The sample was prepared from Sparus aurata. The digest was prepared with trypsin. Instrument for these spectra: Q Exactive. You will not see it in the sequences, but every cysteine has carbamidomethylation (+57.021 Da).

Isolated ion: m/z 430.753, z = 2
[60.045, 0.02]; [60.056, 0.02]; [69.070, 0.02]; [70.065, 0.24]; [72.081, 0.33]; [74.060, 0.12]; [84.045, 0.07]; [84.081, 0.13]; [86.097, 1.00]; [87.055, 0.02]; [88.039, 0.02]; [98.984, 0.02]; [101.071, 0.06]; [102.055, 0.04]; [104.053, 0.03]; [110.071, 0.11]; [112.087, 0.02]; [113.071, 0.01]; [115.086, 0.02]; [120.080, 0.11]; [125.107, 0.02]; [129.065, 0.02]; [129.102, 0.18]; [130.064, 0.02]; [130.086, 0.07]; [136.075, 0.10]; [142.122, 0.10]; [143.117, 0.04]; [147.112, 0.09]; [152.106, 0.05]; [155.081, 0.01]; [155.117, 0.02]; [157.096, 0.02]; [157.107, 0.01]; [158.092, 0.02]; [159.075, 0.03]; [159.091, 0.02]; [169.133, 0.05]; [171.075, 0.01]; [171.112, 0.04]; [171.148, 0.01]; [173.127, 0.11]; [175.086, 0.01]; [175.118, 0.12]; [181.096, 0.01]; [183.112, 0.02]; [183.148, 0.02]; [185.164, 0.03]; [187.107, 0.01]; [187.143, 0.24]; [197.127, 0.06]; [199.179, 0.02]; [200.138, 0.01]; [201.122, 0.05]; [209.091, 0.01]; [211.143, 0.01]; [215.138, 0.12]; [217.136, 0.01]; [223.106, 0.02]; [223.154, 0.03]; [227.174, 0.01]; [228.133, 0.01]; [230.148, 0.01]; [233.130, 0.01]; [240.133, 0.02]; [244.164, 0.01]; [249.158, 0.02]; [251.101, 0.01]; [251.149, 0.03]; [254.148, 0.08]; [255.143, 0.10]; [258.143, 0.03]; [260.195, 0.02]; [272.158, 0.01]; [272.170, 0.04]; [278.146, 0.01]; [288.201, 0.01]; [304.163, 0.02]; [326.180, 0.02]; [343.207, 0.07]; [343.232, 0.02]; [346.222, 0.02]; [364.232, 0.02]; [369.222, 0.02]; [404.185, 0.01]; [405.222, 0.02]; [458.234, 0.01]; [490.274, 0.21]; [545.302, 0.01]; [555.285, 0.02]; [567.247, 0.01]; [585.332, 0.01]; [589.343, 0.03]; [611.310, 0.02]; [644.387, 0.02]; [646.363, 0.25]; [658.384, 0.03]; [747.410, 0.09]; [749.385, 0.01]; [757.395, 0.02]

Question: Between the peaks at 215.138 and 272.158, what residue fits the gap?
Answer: Peak-to-peak difference 57.020; matches glycine (G), residue mass 57.021.

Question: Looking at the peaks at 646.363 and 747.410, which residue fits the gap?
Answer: Gap: 101.047 | Match: threonine (T) | Residue mass: 101.048

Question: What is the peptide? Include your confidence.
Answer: LTGVFAPR
Confidence: fairly high
Runners-up: LPSPPPPR [very low]
Another sequence also explains some of the peaks.

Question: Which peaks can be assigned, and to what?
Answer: 70.065 -> imm P, 72.081 -> imm V, 74.060 -> imm T, 86.097 -> imm L/I, 112.087 -> imm R-NH3, 120.080 -> imm F, 129.102 -> int(GV-CO), 157.096 -> int(GV), 157.107 -> y1-H2O, 158.092 -> y1-NH3, 159.075 -> int(TG), 175.118 -> y1, 187.143 -> a2, 197.127 -> b2-H2O, 215.138 -> b2, 240.133 -> int(TGV-H2O), 244.164 -> a3, 254.148 -> b3-H2O, 255.143 -> y2-NH3, 258.143 -> int(TGV), 272.158 -> b3, 272.170 -> y2, 304.163 -> int(GVF), 326.180 -> y3-NH3, 343.207 -> y3, 490.274 -> y4, 589.343 -> y5, 646.363 -> y6, 747.410 -> y7

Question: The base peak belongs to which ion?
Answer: The peak at m/z 86.097 is assigned to imm L/I, which represents the immonium ion of leucine or isoleucine.

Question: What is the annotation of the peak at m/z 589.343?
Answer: The peak at m/z 589.343 is the ion y5, which here means the last 5 residues (VFAPR), charge 1+.

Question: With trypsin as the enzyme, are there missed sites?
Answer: Count: 0.

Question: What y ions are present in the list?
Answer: y1, y2, y3, y4, y5, y6 and y7.